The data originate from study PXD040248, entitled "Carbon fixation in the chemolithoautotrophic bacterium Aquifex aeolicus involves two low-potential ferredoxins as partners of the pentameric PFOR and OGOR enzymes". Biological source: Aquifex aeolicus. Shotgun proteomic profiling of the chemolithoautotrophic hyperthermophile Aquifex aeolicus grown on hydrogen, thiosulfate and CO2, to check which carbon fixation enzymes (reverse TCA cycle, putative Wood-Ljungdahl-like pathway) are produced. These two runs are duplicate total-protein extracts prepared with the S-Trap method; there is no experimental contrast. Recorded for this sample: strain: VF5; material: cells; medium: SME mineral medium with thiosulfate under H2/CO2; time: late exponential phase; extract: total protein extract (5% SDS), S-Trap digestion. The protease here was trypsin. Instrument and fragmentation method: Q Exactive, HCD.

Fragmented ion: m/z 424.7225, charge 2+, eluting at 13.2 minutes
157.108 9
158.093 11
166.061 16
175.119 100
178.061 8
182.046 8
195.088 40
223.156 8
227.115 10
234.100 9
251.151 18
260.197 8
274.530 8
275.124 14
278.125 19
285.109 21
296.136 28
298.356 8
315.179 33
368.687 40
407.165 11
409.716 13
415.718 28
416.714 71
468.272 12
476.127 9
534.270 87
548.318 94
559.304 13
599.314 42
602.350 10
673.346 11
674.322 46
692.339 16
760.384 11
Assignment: ASRPFDR
ID confidence: 0.80
Precursor neutral mass: 847.430 Da
Peak annotations:
y1-H2O: 157.108
y1-NH3: 158.093
y1: 175.119
b3: 315.179
precursor-H2O(2+): 415.718
y4: 534.270
b5: 559.304
y5-NH3: 673.346
b6: 674.322
y6-NH3: 760.384